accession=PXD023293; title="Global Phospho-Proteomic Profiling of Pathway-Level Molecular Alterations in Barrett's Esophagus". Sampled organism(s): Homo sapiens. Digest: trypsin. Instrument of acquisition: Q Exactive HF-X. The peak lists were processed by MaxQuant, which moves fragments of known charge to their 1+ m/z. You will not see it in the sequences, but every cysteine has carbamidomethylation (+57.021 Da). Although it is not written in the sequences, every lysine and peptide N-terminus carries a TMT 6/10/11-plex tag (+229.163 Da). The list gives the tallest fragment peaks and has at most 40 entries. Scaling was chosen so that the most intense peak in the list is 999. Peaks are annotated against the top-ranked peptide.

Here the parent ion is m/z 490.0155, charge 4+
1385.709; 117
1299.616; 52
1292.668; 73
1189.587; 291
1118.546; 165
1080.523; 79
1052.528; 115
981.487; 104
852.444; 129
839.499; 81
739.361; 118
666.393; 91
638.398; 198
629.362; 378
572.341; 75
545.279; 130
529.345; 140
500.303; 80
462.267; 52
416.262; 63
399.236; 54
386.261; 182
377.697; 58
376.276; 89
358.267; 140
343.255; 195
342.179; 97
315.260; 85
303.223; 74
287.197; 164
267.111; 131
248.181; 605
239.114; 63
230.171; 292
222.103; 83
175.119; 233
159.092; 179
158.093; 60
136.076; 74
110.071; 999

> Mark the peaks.
  175.119 y1 +R
  545.279 y4 +NQQ
  739.361 y6 +GH
  852.444 y7 +L
  981.487 y8 +E
  1118.546 y9 +H
  1385.709 y12 +GPI
  386.261 b2 +GV
  572.341 b3 +W
  629.362 b4 +G
  839.499 b6 +PI
  158.093 y1-17
  358.267 a2
  239.114 HE-28 internal
  267.111 HE internal
  110.071 imm. H
  159.092 imm. W
  230.171 tag ion

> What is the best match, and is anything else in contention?
GVWGPIHELGHNQQR
Confidence: almost certain, 99%
Alternatives: none in contention

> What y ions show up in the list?
y1, y4, y6, y7, y8, y9 and y12.